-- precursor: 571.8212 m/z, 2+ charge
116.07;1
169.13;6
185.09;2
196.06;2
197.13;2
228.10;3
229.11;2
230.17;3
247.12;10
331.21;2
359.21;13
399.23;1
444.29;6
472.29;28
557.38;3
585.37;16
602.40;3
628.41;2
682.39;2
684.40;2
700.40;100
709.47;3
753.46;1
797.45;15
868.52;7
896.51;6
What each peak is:
ion	m/z
PV-CO internal	169.13
PV internal	197.13
y2-H2O	229.11
whole tag	230.17
y2	247.12
a1	331.21
b1	359.21
a2	444.29
b2	472.29
a3	557.38
b3	585.37
b4-H2O	682.39
b4	700.40
b5	797.45
a6	868.52
b6	896.51
Call: [TMT6plex]-EIIDPVLD, 99%
Mods: a TMT 6/10/11-plex tag on the N-terminus
Monoisotopic mass: 1141.6433 Da
Precursor error: -13.6 ppm
Bonds covered: 6 of 7
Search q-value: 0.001
Source protein: Tubulin alpha-4A chain (Tuba4a, P68368)
Protein's organism: Mus musculus
Precursor neutral mass: 1141.628 Da

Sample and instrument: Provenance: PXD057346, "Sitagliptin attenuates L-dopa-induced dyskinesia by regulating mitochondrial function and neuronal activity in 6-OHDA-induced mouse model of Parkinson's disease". Sample from Mus musculus. The sample: run type: fraction series; material: striatum; mixed conditions: vehicle + L-dopa and sitagliptin + L-dopa; fraction: fraction 03. The proteins underwent trypsin digestion. Fragmentation was carried out by HCD, with Orbitrap Exploris 240 as the instrument.